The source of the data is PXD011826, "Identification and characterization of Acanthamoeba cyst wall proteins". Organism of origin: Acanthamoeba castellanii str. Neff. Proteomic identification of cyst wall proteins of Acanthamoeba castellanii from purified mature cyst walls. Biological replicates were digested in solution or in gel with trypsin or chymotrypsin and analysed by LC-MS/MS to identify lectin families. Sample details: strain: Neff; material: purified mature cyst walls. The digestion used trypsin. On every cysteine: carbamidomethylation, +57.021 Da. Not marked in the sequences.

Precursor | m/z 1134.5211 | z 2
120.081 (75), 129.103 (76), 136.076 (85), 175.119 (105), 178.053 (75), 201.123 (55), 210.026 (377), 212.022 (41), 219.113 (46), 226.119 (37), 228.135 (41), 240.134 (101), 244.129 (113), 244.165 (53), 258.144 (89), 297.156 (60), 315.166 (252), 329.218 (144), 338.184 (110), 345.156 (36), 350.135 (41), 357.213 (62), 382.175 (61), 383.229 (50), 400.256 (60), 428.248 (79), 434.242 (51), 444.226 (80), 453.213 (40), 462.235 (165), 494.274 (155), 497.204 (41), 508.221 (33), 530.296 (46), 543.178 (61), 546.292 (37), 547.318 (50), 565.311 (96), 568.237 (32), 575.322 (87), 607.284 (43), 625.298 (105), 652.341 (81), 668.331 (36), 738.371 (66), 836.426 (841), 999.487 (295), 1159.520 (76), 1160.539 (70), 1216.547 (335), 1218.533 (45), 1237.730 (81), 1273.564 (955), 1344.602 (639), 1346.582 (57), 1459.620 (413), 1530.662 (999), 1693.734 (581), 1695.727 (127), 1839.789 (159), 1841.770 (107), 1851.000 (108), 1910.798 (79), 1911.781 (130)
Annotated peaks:
y1 +R 175.119
y2 +Y 338.184
y4 +GV 494.274
y5 +A 565.311
y6 +S 652.341
y8 +PS 836.426
y9 +Y 999.487
y10 +C 1159.520
y11 +G 1216.547
y12 +G 1273.564
y13 +A 1344.602
y14 +D 1459.620
y15 +A 1530.662
y16 +Y 1693.734
b2 +IS 201.123
b3 +G 258.144
b4 +V 357.213
b5 +A 428.248
b6 +F 575.322
b7 +Y 738.371
b3-H2O 240.134
a4 329.218
a5 400.256
AF internal 219.113
SGV-H2O internal 226.119
GVA internal 228.135
SGV internal 244.129
SGVA internal 315.166
YAD internal 350.135
AFY internal 382.175
AFYA internal 453.213
FYAD internal 497.204
immonium F 120.081
immonium Y 136.076
Suggested sequence: ISGVAFYADAGGCYPSSAGVYR, very strong
Mods: only the fixed ones | Molecular formula: C101H146N26O32S | Precursor mass error: -1.8 ppm | Share of listed intensity explained: 75% | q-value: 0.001 | Protein match: Uncharacterized protein (ACA1_074730, L8HHH3) | Position in protein: 57-78 | Peptide ends: one end was not made by the enzyme | Order not shown by the fragments: I1-S2, P15-S16, G19-V20